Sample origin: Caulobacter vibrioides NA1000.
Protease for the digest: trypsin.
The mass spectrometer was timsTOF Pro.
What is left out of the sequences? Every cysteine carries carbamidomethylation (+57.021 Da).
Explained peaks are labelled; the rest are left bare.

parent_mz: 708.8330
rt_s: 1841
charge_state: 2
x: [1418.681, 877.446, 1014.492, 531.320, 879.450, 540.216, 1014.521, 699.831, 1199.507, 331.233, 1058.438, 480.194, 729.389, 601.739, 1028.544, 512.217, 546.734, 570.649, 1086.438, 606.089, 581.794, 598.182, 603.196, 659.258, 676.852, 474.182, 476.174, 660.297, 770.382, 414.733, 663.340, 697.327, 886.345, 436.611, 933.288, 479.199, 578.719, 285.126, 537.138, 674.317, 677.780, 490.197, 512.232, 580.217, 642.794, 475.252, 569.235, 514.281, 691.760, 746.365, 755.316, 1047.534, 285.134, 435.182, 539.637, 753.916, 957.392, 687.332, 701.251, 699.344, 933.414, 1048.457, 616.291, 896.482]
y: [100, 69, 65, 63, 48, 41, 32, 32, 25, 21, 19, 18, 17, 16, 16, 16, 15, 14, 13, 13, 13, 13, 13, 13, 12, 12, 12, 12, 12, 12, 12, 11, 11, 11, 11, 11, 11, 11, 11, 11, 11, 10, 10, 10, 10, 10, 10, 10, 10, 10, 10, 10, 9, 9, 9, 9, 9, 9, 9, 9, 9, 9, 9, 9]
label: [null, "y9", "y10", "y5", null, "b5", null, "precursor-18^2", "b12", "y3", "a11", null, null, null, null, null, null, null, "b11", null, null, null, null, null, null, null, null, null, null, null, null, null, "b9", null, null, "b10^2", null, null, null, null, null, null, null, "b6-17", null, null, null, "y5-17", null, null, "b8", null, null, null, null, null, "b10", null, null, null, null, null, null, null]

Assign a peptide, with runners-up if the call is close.
[Gln->pyro-Glu]-QSGFHGASMAEIAK (confidence 0.99)

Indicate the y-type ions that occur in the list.
y3, y5, y9 and y10.

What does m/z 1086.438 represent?
The ion observed at m/z 1086.438 is b11. It represents the first 11 residues (QSGFHGASMAE), charge 1+.

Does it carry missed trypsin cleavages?
None.